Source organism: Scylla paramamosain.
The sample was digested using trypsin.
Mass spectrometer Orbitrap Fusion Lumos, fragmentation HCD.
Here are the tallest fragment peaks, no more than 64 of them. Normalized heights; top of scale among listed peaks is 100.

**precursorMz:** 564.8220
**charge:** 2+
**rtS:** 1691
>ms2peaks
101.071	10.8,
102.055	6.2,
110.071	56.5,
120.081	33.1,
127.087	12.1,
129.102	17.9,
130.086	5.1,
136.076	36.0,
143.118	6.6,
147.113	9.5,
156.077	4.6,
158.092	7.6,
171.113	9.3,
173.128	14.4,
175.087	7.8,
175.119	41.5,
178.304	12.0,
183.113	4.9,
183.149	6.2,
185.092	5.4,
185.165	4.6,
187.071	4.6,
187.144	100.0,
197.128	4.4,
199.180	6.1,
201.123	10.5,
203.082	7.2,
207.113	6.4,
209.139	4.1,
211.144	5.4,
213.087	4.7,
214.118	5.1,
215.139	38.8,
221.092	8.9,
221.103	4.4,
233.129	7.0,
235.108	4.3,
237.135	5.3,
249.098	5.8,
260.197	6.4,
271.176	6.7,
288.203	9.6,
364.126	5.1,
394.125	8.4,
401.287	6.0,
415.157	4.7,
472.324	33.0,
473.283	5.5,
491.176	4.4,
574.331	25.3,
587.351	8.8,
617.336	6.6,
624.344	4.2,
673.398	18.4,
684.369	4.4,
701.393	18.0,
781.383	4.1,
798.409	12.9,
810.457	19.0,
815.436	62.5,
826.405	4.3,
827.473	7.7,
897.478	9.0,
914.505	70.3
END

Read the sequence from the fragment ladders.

Precursor m/z 564.8220, charge 2+, neutral mass 1127.629 Da.

Start at 19.018 (water plus a proton) and follow the y series from the C-terminus:
y1 175.119: +156.101 = R
y2 288.203: +113.084 = L/I
y3 401.287: +113.084 = L/I
y4 472.324: +71.037 = A
y5 587.351: +115.027 = D
y6 701.393: +114.042 = N
y7 815.436: +114.043 = N
y8 914.505: +99.069 = V
Whole peptide (MH+) minus the last y ion: 214.13 = a gap that fits L/I + T (order open)

Sequence with mass gaps: [gap 214.13]VNNDALLR. Each L may be isoleucine.

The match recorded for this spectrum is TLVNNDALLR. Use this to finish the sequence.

Gap 214.13 -> TL (214.132)
The peptide's calculated mass is 1127.630 Da.

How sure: very strong, 99%
Labelled peaks: 175.119 -> y(1); 288.203 -> y(2); 401.287 -> y(3); 472.324 -> y(4); 587.351 -> y(5); 701.393 -> y(6); 815.436 -> y(7); 914.505 -> y(8); 215.139 -> b(2); 158.092 -> y(1)-17; 271.176 -> y(2)-17; 684.369 -> y(6)-17; 798.409 -> y(7)-17; 897.478 -> y(8)-17; 197.128 -> b(2)-18; 187.144 -> a(2); 187.071 -> internal DA; 214.118 -> internal VN; 415.157 -> internal NNDA
Another precursor seems to contribute: TPYDDYQHVTGQLR/3 at m/z 564.94, with 473.283 -> y(4); 574.331 -> y(5); 673.398 -> y(6); 810.457 -> y(7)